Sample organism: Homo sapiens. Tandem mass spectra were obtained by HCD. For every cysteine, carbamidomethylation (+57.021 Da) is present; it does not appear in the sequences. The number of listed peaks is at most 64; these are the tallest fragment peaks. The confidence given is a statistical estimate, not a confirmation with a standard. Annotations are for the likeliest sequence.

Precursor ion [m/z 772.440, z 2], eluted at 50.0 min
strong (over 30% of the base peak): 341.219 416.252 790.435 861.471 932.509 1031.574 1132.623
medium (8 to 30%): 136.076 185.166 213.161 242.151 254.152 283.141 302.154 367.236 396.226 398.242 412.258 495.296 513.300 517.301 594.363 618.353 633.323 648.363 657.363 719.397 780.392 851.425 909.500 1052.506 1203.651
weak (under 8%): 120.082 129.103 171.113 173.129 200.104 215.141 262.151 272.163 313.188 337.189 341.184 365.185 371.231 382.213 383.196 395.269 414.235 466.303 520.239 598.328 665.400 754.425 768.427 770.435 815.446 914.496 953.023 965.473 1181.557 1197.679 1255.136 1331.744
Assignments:
m/z 416.252: y4
m/z 517.301: y5 +T
m/z 618.353: y6 +T
m/z 719.397: y7 +T
m/z 790.435: y8 +A
m/z 861.471: y9 +A
m/z 932.509: y10 +A
m/z 1031.574: y11 +V
m/z 1132.623: y12 +T
m/z 1203.651: y13 +A
m/z 213.161: b2 +VL
m/z 341.219: b3 +Q
m/z 412.258: b4 +A
m/z 513.300: b5 +T
m/z 129.103: y1-H2O
m/z 398.242: y4-H2O
m/z 914.496: y10-H2O
m/z 657.363: y14-H2O^2
m/z 495.296: b5-H2O
m/z 594.363: b6-H2O
m/z 665.400: b7-H2O
m/z 909.500: b10-NH3
m/z 185.166: a2
m/z 171.113: int VA
m/z 200.104: int QA
m/z 242.151: int LQ
m/z 254.152: int ATV-H2O
m/z 272.163: int ATV
m/z 313.188: int LQA
m/z 414.235: int LQAT
ID: VLQATVAAATTTPTAK (prob. 99%)
PTMs: none
Chemical formula: C67H118N18O23
Monoisotopic mass: 1542.8617 Da
Species: Homo sapiens
Observed mass: 1542.865 Da
Stretches of unproven order: V1-L2, P13-K16